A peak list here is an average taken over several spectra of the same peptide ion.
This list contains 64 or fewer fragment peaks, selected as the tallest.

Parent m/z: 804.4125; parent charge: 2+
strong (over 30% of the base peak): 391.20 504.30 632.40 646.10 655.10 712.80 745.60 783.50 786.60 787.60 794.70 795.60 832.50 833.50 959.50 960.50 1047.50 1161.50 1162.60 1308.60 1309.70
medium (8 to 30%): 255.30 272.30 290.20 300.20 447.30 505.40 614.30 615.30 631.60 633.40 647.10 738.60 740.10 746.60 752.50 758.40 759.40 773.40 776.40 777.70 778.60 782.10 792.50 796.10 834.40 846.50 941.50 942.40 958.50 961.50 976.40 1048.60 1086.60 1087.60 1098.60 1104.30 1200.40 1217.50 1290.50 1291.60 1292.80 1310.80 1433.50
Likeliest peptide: WLFNSQSLQLTDR
Conf.: 0.99
Modifications: none; Chemical formula: C72H110N20O22
Identified fragments: a2 (272.30); y2 (290.20); b2 (300.20); y3 (391.20); b3 (447.30); y4 (504.30); y4 isotope (505.40); y5-H2O (614.30); y5-NH3 (615.30); y5 (632.40); y5 isotope (633.40); y11 2+ (655.10); y6 (745.60); y6 isotope (746.60); b6-H2O (758.40); b6-NH3 (759.40); b6 (776.40); y7 (832.50); y7 isotope (833.50); b7-NH3 (846.50); b8-H2O (958.50); y8 (960.50); y8 isotope (961.50); b8 (976.40); y9 (1047.50); y9 isotope (1048.60); b9-H2O (1086.60); b9-NH3 (1087.60); y10 (1161.50); y10 isotope (1162.60); b10 (1217.50); y11-NH3 (1291.60); y11 (1308.60); y11 isotope (1309.70)

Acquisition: Sample source (organism): Rattus norvegicus. The fragments were produced by CID. The fragment scans are low resolution (about ±0.5 m/z).